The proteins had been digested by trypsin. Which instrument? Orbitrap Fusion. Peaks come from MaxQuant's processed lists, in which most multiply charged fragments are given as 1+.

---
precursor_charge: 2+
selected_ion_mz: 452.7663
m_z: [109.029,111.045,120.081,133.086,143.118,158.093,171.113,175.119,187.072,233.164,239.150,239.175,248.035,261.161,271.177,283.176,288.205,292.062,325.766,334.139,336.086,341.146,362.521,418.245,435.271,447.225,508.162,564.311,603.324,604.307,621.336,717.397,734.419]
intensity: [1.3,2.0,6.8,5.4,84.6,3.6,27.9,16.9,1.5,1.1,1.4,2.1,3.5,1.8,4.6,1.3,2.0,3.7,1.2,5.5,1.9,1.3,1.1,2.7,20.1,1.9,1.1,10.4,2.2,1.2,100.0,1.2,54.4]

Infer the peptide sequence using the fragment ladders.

Precursor m/z 452.7663, charge 2+, neutral mass 903.518 Da.

y ladder (C-terminus first), start = water + proton (19.018):
y1 175.119: +156.101 = R
y2 288.205: +113.086 = L/I
y3 435.271: +147.066 = F
y4 564.311: +129.040 = E
y5 621.336: +57.025 = G
y6 734.419: +113.083 = L/I
Delta (MH+ - last y): 170.11 = tentatively A + V, or G + L/I, order unknown

Sequence with mass gaps: <170.11>LGEFLR. Read L as L or I.

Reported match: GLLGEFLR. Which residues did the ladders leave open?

Gap 170.11 -> GL (170.106)
Total: 903.518 Da calculated, 903.518 Da from the precursor.

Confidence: 99%
Explained peaks: 175.12 = y1, 288.21 = y2, 435.27 = y3, 564.31 = y4, 621.34 = y5, 734.42 = y6, 171.11 = b2, 158.09 = y1-NH3, 271.18 = y2-NH3, 418.25 = y3-NH3, 603.32 = y5-H2O, 604.31 = y5-NH3, 717.40 = y6-NH3, 143.12 = a2, 187.07 = int GE, 233.16 = int FL-CO, 261.16 = int FL, 334.14 = int GEF, 447.23 = int LGEF, 120.08 = immonium F